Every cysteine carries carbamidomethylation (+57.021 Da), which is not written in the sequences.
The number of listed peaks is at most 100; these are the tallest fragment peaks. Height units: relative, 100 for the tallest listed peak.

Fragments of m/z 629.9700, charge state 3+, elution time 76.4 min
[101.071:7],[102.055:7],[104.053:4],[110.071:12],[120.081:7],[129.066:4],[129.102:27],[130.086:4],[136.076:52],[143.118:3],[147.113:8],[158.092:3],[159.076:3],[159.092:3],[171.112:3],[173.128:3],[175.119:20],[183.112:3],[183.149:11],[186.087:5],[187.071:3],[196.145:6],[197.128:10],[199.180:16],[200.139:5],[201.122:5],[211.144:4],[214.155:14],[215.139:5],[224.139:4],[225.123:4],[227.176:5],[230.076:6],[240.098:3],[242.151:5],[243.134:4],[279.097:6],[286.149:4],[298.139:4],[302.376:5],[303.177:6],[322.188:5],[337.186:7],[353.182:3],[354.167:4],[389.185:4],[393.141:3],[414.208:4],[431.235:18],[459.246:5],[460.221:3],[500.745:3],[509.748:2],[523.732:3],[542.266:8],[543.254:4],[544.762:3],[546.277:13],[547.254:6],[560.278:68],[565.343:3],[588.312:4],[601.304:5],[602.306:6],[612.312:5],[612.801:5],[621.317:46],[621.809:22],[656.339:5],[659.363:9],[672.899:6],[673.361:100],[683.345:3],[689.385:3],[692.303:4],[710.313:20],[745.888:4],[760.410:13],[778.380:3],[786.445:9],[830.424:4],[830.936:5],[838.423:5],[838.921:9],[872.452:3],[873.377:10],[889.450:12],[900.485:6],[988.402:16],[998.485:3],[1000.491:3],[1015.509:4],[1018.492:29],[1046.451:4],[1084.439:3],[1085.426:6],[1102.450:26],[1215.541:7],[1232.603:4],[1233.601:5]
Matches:
1. KMEASYYDNIIEQQR: 0.99
Molecular formula: C81H126N22O28S | Calculated mass: 1886.8833 Da | Precursor mass error: +2.6 ppm | Residues the ladder does not order: K1-E3
Peak labels: 673.36 = y5 | 560.28 = y4 | 136.08 = imm. Y | 1102.45 = b9 | 710.31 = b6 | 175.12 = y1 | 431.24 = y3 | 988.40 = b8 | 199.18 = internal-II-CO | 873.38 = b7 | 786.45 = y6 | 542.27 = y4-H2O | 1215.54 = b10 | 102.06 = imm. E | 101.07 = imm. Q | 337.19 = y5²⁺ | 279.10 = internal-YD | 1085.43 = b9-NH3 | 303.18 = y2 | 547.25 = b5 | 900.49 = y7 | 230.08 = internal-DN | 215.14 = internal-IE-CO | 656.34 = y5-NH3 | 227.18 = internal-II | 1015.51 = y8 | 543.25 = y4-NH3 | 692.30 = b6-H2O | 389.19 = b3 | 286.15 = y2-NH3 | 104.05 = imm. M | 414.21 = y3-NH3 | 225.12 = internal-IE-H2O | 243.13 = internal-IE | 1084.44 = b9-H2O | 460.22 = b4 | 393.14 = internal-YDN | 998.49 = y8-NH3 | 159.08 = internal-AS | 158.09 = y1-NH3
Another precursor seems to contribute: QIEETLSHFR (2+), giving 242.15 = b2 | 322.19 = y2 | 459.25 = y3 | 546.28 = y4 | 659.36 = y5 | 760.41 = y6 | 889.45 = y7 | 1018.49 = y8

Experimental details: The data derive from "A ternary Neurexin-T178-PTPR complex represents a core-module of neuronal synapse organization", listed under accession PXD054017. Organisms in this study: Mus musculus and Rattus norvegicus. Multi-epitope affinity purifications with many antibodies against synaptic proteins, using solubilized mouse brain membranes, were analysed by label-free MS to map trans-synaptic protein networks; IgG and target-knockout APs serve as negative controls. Knockdown of the tetraspanin T178B in cultured neurons tested its role in the Neurexin-T178-PTPR core module. Experimental condition: material: brain membrane fraction; treatment: none (input membranes); method: Q Exactive HF-X, HCD top25. Enzyme: trypsin. Fragmented using HCD.